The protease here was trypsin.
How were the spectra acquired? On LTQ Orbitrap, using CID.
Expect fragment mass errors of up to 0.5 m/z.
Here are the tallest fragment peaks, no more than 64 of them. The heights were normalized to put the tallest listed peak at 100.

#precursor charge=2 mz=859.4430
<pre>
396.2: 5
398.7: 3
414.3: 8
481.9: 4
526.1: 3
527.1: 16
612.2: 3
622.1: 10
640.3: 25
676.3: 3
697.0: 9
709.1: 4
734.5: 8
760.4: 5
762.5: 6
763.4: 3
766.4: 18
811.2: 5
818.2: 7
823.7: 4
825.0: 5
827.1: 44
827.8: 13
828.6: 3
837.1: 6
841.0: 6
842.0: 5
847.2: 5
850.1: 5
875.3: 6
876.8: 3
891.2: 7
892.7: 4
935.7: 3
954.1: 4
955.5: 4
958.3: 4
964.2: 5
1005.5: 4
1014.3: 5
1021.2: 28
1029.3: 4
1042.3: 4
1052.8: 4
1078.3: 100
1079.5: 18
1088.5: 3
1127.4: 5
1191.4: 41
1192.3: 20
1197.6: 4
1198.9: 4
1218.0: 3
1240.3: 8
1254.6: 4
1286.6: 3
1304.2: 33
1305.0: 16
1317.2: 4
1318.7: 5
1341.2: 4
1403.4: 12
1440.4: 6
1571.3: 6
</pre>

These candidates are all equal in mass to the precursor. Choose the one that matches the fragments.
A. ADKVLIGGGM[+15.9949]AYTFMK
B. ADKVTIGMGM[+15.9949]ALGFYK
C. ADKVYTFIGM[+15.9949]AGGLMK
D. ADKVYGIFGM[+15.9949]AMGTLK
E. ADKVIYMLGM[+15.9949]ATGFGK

Answer: A, ADKVLIGGGM[+15.9949]AYTFMK. Number of matched b and y ions: 19 for A, 6 for B, 8 for C, 6 for D and 8 for E.

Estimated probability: 0.99
Ion assignments:
396.2 b4-18
526.1 y4
527.1 b5
612.2 a6
622.1 b6-18
640.3 b6
697.0 b7
760.4 y6
766.4 y14^2
811.2 b9
823.7 y15^2
958.3 b10
964.2 y8
1021.2 y9
1029.3 b11
1078.3 y10
1191.4 y11
1304.2 y12
1305.0 y12 M+1
1403.4 y13
1440.4 b14